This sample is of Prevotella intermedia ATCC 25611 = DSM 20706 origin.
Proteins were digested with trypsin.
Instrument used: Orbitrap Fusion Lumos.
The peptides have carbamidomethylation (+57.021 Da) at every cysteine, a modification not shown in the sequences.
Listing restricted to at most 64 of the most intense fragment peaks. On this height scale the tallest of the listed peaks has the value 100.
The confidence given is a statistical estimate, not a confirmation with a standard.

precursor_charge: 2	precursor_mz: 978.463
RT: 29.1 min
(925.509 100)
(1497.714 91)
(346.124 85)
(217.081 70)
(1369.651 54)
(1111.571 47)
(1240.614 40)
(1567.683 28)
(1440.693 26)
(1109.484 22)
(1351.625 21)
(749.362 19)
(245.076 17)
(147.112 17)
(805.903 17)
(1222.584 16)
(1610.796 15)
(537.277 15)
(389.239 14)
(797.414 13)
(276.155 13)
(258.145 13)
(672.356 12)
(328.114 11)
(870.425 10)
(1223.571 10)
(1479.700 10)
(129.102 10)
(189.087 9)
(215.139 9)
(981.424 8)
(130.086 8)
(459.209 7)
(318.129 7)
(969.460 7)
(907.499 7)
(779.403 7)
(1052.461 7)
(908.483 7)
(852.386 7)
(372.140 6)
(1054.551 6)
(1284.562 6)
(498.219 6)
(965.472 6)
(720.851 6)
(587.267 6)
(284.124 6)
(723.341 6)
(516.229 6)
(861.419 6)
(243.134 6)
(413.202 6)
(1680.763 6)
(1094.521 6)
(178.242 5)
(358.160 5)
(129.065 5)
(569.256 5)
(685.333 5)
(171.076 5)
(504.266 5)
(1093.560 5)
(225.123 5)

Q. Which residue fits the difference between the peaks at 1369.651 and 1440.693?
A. Gap 71.042: alanine (A), residue mass 71.037.

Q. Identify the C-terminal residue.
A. K, that is, lysine.

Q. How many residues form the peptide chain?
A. 18 residues long.

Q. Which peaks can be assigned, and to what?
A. 147.112 y1, 276.155 y2, 389.239 y3, 504.266 y4, 672.356 y6, 925.509 y8, 1054.551 y9, 1111.571 y10, 1240.614 y11, 1369.651 y12, 685.333 y12++, 1440.693 y13, 720.851 y13++, 1497.714 y14, 749.362 y14++, 1610.796 y15, 805.903 y15++, 870.425 y16++, 217.081 b2, 346.124 b3, 459.209 b4, 516.229 b5, 587.267 b6, 1284.562 b12, 1567.683 b15, 1680.763 b16, 129.102 y1-H2O, 130.086 y1-NH3, 258.145 y2-H2O, 907.499 y8-H2O, 908.483 y8-NH3, 1093.560 y10-H2O, 1479.700 y14-H2O, 861.419 y16-H2O++, 328.114 b3-H2O, 498.219 b5-H2O, 569.256 b6-H2O, 189.087 a2, 318.129 a3, 969.460 p-H2O++, 129.065 internal GA, 215.139 internal EL-CO, 225.123 internal EL-H2O, 243.134 internal EL, 245.076 internal DE, 284.124 internal GEP, 358.160 internal DEL, 537.277 internal PRPAD

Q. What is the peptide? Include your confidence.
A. TDELGAEEGEPRPADIEK [confident]

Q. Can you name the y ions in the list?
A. y1, y2, y3, y4, y6, y8, y9, y10, y11, y12, y13, y14, y15 and y16.

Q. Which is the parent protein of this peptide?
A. Uncharacterized protein (CUB97_05670, A0A2M8M971), residues 811 to 828; it is shared, with other genes numbering 1.

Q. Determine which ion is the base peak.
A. mz=925.509; ion=y8; description=the last 8 residues (PRPADIEK), charge 1+